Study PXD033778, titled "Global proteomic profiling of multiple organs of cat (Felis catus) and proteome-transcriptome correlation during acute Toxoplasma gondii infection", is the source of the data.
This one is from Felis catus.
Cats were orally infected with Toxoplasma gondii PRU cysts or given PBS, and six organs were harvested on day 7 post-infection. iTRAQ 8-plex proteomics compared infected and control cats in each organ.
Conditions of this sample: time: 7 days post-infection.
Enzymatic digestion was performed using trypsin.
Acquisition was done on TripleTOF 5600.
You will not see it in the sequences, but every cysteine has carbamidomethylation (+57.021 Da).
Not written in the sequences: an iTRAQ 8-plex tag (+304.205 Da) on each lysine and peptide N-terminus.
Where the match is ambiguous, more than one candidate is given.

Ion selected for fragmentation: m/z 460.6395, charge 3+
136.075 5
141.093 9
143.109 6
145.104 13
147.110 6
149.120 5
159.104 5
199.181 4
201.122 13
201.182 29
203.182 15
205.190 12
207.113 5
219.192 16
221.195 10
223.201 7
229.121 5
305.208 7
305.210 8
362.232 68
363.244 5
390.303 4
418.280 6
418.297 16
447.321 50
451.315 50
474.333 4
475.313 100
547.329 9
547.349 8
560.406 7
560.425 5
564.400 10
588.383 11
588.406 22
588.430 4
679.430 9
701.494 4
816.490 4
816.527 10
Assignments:
  451.315 y1 +K
  564.400 y2 +I
  679.430 y3 +D
  362.232 b1 +G
  475.313 b2 +L
  588.406 b3 +I
  701.494 b4 +L
  816.527 b5 +D
  447.321 a2
  560.406 a3
  305.210 tag ion
Best match: GLILDIK (prob. 60%) or GLLLDLK (prob. 30%) or GLILDLK (prob. 5%)